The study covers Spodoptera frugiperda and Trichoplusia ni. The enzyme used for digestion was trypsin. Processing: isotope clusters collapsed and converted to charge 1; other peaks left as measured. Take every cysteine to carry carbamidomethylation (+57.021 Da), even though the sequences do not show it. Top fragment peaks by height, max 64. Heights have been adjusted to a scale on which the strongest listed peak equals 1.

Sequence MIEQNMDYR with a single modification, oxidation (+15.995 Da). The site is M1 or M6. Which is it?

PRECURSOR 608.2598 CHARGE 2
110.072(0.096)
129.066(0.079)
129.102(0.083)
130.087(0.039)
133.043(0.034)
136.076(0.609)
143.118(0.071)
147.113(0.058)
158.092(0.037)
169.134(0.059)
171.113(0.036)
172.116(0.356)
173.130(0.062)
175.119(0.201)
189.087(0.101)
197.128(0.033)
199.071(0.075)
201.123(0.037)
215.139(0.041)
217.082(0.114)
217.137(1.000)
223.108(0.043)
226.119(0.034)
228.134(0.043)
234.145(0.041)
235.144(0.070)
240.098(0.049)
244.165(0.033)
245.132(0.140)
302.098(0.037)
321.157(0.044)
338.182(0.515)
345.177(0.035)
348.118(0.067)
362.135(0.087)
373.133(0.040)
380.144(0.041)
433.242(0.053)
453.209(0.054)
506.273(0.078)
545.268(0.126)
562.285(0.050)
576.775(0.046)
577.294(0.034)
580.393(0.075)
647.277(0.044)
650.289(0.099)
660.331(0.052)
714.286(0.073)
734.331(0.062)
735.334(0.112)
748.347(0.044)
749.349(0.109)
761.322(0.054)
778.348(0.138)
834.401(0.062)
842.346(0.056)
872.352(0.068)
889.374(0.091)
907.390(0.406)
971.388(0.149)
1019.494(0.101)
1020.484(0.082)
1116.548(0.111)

The modification is assigned to M6: MIEQNM(ox)DYR. Ion evidence (b2 at 245.132, y5 at 714.286 and y7 at 971.388) fits M6, not M1.

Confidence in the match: 99%
Matched peaks:
imm. Y: 136.076
y1-NH3: 158.092
y1: 175.119
a2: 217.137
b2: 245.132
y2-NH3: 321.157
y2: 338.182
y3: 453.209
y5-CH4SO: 650.289
y5: 714.286
y6-CH4SO: 778.348
y6: 842.346
y7-CH4SO: 907.390
y7: 971.388